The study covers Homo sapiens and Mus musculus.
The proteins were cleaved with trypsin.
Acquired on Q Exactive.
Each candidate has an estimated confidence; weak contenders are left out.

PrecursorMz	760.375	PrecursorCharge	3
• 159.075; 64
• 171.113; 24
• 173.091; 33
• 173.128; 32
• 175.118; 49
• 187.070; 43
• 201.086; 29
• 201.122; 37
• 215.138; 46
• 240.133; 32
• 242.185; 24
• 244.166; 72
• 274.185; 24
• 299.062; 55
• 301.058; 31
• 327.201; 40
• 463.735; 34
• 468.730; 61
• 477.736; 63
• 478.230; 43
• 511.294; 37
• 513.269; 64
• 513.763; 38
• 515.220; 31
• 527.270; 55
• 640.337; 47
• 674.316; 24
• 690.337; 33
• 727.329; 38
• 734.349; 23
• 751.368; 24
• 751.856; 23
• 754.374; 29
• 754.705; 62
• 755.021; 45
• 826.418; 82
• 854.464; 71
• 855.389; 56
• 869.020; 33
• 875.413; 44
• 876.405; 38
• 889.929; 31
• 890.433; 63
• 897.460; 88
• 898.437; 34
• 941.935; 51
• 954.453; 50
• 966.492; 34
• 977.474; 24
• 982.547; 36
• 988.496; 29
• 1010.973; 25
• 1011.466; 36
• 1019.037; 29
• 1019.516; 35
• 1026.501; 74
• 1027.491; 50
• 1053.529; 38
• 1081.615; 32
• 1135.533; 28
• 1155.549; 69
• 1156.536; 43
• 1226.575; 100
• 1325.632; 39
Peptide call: DADGRPDKVVAEEAWENHLK
Probability correct: 0.99
Alternatives: none
Mods: none
Elemental formula: C98H151N29O34
Calculated monoisotopic mass: 2278.0978 Da
Explained intensity: 48%
Bond coverage: 12 of 19
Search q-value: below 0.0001
Observed mass: 2278.103 Da
Residues the ladder does not order: D1-A2, D3-R5, P6-K8, H18-K20
Explained peaks: a2 = 159.075 | int VA = 171.113 | int AE-28 = 173.091 | b2 = 187.070 | int AE = 201.086 | y2-18 = 242.185 | b9-18^2 = 468.730 | b9^2 = 477.736 | y4 = 511.294 | y8^2 = 513.763 | b5 = 515.220 | b10^2 = 527.270 | y5 = 640.337 | parent-18^3 = 754.374 | parent-17^3 = 754.705 | y6 = 826.418 | b8 = 855.389 | b16-17^2 = 876.405 | y7 = 897.460 | b17^2 = 941.935 | b9 = 954.453 | y8 = 1026.501 | b10 = 1053.529 | y9 = 1155.549 | y10 = 1226.575 | y11 = 1325.632